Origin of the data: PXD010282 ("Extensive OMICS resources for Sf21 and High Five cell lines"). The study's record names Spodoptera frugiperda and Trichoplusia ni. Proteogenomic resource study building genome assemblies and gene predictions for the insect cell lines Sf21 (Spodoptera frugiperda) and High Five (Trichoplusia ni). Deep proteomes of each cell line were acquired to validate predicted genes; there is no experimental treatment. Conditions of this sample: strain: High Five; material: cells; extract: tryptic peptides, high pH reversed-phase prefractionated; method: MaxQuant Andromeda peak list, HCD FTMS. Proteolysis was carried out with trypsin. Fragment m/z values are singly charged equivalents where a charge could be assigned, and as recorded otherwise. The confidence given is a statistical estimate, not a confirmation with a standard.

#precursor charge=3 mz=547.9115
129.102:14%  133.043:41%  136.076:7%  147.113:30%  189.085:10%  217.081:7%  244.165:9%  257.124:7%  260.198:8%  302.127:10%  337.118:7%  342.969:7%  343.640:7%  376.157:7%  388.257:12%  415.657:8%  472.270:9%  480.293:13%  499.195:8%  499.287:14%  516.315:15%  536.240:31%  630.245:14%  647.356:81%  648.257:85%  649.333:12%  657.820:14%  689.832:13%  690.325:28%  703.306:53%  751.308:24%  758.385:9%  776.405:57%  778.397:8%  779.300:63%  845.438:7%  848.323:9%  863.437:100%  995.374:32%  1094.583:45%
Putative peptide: SDRDSSMSEMQQLK (99%)
Modified residues: none | Chemical formula: C63H108N20O27S2 | Mass error: -0.5 ppm | Backbone bonds with an ion: 8 of 13 | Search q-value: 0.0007 | Source protein: Intersectin-1-like isoform X1 (LOC113491637, A0A7E5V896) | Position in protein: 614-627 | Taxon: Trichoplusia ni | Order taken from the database: S1-S6
Peak labels:
147.113: y1
260.198: y2
388.257: y3
516.315: y4
647.356: y5
776.405: y6
863.437: y7
648.257: b6
779.300: b7
995.374: b9
129.102: y1-18
499.287: y4-17
758.385: y6-18
630.245: b6-18
848.323: b8-18
751.308: a7
189.085: int(SE-28)
217.081: int(SE)
257.124: int(QQ)